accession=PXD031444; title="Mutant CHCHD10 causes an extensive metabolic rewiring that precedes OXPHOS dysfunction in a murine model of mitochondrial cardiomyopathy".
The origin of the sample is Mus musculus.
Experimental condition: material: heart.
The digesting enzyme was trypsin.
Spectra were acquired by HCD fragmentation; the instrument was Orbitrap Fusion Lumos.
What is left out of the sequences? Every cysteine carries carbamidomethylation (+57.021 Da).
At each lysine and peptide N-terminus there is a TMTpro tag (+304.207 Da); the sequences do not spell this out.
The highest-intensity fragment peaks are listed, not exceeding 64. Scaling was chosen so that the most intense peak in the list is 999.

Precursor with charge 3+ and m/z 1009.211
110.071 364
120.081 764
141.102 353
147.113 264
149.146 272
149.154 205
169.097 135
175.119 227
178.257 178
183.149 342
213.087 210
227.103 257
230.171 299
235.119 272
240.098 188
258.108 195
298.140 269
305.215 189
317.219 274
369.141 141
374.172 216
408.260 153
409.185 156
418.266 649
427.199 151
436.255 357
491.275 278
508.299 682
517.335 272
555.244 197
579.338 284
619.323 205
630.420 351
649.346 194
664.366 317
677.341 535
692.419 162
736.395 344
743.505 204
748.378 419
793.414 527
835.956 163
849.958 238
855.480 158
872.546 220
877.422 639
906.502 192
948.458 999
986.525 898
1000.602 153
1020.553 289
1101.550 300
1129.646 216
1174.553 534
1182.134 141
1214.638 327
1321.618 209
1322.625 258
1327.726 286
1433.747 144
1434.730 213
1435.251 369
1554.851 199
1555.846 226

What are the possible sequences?
MLDEMKDNLLLDMYLAPHVR (99%)

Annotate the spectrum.
175.119  y1
508.299  y4
579.338  y5
692.419  y6
855.480  y7
986.525  y8
1101.550  y9
1214.638  y10
1327.726  y11
1554.851  y13
436.255  b1
664.366  b3
793.414  b4
736.395  b7²⁺
849.958  b9²⁺
906.502  b10²⁺
1020.553  b12²⁺
491.275  y4-NH3
408.260  a1
110.071  imm H
305.215  tag ion
1555.846  y13 13C

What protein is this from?
COP9 signalosome complex subunit 1 (Gps1, Q99LD4), residues 324 to 343.

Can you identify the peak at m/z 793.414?
Assignment for m/z 793.414: b4, i.e. the first 4 residues (MLDE), charge 1+.

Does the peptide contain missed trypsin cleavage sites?
It contains 1, located after K6.

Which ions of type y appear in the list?
y1, y4, y5, y6, y7, y8, y9, y10, y11 and y13.